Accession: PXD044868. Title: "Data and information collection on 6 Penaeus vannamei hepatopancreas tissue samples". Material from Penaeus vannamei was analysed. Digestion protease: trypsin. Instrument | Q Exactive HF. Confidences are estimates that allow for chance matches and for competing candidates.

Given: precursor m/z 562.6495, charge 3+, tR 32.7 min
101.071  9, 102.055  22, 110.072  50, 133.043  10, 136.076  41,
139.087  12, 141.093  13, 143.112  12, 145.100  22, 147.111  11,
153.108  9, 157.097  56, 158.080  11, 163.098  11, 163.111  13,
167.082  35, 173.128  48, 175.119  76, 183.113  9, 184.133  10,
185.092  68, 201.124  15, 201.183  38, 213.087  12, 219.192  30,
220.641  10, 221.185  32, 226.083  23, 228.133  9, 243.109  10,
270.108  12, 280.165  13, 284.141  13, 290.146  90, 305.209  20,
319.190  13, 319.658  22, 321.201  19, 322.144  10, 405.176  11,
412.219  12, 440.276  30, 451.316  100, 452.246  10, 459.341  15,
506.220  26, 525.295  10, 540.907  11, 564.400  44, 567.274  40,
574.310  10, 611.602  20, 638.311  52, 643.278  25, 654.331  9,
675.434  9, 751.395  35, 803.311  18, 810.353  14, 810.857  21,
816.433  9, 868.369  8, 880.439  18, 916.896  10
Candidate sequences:
  [iTRAQ8plex]-M[Oxidation]DALENQLK[iTRAQ8plex], probability 0.99
Calculated mass: 1684.9279 Da; Explained intensity: 25%; Backbone bonds with an ion: 7 of 8; Residues whose order the peaks leave open: N6-Q7
Matched peaks:
y1: 451.316
y2: 564.400
b1: 452.246
b2: 567.274
b3: 638.311
b4: 751.395
b5: 880.439
y3-NH3: 675.434
b3-CH4SO: 574.310
b5-CH4SO: 816.433
immonium Q: 101.071
immonium E: 102.055
whole tag: 305.209